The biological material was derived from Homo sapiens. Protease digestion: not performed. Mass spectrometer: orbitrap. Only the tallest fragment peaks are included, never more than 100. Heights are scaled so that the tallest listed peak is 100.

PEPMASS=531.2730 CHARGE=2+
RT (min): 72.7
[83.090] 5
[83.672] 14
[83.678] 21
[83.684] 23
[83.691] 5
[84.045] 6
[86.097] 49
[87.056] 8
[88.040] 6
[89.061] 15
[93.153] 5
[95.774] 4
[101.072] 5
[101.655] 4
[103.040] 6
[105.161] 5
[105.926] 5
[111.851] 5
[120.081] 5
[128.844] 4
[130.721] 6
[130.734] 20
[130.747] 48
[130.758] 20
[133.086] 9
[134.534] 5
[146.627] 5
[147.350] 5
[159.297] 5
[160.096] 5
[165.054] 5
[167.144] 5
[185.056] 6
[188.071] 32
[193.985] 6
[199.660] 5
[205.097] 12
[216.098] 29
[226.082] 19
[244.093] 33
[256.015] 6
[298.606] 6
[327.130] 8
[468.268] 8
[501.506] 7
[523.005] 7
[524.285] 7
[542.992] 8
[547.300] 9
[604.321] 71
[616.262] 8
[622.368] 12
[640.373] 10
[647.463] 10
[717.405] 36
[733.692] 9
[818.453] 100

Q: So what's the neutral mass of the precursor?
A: 1060.531 Da, found by subtracting 1.00728 from the m/z and multiplying the difference by 2.

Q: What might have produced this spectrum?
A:
- NETIGSVRW - 99%

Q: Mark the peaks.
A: 84.045 = imm. E-H2O, 86.097 = imm. L/I, 87.056 = a1, 205.097 = y1, 216.098 = a2, 226.082 = b2-H2O, 244.093 = b2, 327.130 = b3-H2O, 547.300 = y4, 604.321 = y5, 717.405 = y6, 818.453 = y7